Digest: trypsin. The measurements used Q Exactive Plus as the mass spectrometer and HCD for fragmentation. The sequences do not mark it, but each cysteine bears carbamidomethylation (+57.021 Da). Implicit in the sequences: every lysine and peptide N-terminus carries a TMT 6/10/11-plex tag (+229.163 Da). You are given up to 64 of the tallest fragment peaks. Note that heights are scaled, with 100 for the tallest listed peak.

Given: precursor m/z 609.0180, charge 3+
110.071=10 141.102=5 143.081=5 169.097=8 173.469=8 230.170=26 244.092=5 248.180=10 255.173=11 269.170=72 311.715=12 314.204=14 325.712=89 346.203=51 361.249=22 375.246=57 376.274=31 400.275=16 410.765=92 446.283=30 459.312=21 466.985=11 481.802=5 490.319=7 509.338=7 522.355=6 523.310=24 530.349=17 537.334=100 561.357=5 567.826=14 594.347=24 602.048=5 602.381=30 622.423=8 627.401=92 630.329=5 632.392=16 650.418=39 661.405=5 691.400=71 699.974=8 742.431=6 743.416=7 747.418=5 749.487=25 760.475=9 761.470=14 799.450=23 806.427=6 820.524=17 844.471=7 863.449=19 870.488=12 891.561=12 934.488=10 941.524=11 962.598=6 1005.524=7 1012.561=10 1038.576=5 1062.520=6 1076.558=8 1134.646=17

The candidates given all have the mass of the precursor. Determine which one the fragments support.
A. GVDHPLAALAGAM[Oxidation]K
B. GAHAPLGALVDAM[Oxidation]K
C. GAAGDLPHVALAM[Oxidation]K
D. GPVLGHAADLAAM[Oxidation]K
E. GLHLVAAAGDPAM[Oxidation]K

E
b and y ions matched: 3 for A, 3 for B, 3 for C, 3 for D and 25 for E.

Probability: 99%
Ions assigned: 110.07 = Imm-H; 141.10 = internal PA-CO; 143.08 = internal AA; 169.10 = internal PA; 230.17 = cleaved tag; 244.09 = internal AGD; 269.17 = b3 2+; 314.20 = y4-CH4SO 2+; 325.71 = b4 2+; 346.20 = y4 2+; 375.25 = b5 2+; 376.27 = y1; 400.28 = b2; 410.77 = b6 2+; 446.28 = b7 2+; 459.31 = y2-CH4SO; 481.80 = b8 2+; 509.34 = a3; 523.31 = y2; 530.35 = y3-CH4SO; 537.33 = b3; 567.83 = b10 2+; 594.35 = y3; 622.42 = a4; 627.40 = y4-CH4SO; 650.42 = b4; 691.40 = y4; 742.43 = y5-CH4SO; 749.49 = b5; 799.45 = y6-CH4SO; 806.43 = y5; 820.52 = b6; 863.45 = y6; 870.49 = y7-CH4SO; 891.56 = b7; 934.49 = y7; 941.52 = y8-CH4SO; 962.60 = b8; 1005.52 = y8; 1012.56 = y9-CH4SO; 1076.56 = y9; 1134.65 = b10